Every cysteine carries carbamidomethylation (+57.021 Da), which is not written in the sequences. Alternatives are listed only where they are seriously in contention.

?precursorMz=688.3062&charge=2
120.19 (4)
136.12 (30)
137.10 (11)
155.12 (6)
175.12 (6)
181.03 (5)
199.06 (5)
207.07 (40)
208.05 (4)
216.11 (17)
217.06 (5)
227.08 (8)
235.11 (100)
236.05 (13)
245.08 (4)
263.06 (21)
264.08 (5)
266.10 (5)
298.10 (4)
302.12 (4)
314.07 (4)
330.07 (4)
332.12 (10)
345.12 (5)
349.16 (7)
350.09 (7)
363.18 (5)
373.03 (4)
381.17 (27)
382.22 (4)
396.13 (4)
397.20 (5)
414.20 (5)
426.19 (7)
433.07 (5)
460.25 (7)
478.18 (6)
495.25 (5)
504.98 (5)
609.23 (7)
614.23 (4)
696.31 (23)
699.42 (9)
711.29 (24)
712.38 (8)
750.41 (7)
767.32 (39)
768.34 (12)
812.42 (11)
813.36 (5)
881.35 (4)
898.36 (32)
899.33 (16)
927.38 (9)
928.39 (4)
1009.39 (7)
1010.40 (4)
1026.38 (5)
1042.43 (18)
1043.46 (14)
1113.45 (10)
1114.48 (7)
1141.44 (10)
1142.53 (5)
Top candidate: DFSQMASNNPEK[Label:13C(6)15N(2)] (prob. 99%)
Mass error: +1.0 ppm
Matched intensity: 49%
From protein: Arf-GAP with coiled-coil, ANK repeat and PH domain-containing protein 2 (ACAP2, Q15057)
Taxon: Homo sapiens
Precursor neutral mass: 1374.598 Da
Order taken from the database: D1-F2, S7-N8, P10-E11
Explained peaks: 155.12 y1, 235.11 a2, 245.08 b2-H2O, 263.06 b2, 266.10 y2-H2O, 332.12 b3-H2O, 350.09 b3, 363.18 y3-H2O, 381.17 y3, 382.22 y3 iso1, 460.25 b4-H2O, 495.25 y4, 696.31 y6, 767.32 y7, 768.34 y7 iso1, 898.36 y8, 899.33 y8 iso1, 1009.39 y9-NH3, 1010.40 y9-NH3 iso1, 1026.38 y9, 1113.45 y10, 1114.48 y10 iso1

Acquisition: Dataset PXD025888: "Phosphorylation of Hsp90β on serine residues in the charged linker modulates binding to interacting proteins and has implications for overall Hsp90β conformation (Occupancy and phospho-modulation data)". Organism: Homo sapiens. Run on Orbitrap Fusion. Fragment m/z values are accurate only to about 0.5.